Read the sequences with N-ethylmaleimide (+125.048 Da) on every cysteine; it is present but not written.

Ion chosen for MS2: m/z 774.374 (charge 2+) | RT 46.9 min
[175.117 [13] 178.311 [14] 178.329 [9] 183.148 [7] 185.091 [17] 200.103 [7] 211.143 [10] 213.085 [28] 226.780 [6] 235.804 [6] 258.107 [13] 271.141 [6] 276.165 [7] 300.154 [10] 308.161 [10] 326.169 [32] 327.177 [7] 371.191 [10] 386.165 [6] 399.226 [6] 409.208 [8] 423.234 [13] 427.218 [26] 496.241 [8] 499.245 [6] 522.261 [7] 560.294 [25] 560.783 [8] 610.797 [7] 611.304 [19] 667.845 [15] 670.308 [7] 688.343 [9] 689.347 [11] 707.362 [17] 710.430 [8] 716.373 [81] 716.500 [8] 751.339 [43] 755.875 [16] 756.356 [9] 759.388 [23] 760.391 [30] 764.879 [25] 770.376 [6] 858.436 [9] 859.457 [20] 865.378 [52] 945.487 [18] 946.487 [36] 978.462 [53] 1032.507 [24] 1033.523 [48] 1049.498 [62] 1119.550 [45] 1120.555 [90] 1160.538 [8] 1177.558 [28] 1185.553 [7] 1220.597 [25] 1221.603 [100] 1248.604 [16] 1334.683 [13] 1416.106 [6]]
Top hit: LGEAQALNGGDEAFR (near certain, 99%)
PTMs: none; Theoretical neutral mass: 1546.7376 Da; Share of listed intensity explained: 25%; Precursor neutral mass: 1546.733 Da; Order not fixed by the main ion series: L1-E3, G9-D11, E12-F14
Peaks accounted for: 1049.498 y10, 978.462 y9, 865.378 y8, 751.339 y7, 1177.558 y11, 1248.604 y12, 175.117 y1, 258.107 int(GEA), 371.191 b4, 300.154 b3, 1160.538 y11-17, 522.261 y4, 386.165 int(GEAQ), 499.245 b5, 271.141 int(AQA)

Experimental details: Species in the dataset: Yarrowia lipolytica and Rhodotorula toruloides. Sample details: strain: IFO0880; material: cells; method: label-free data-dependent acquisition, Orbitrap Fusion Lumos. The proteins were cleaved with trypsin. Method used for fragmentation: HCD.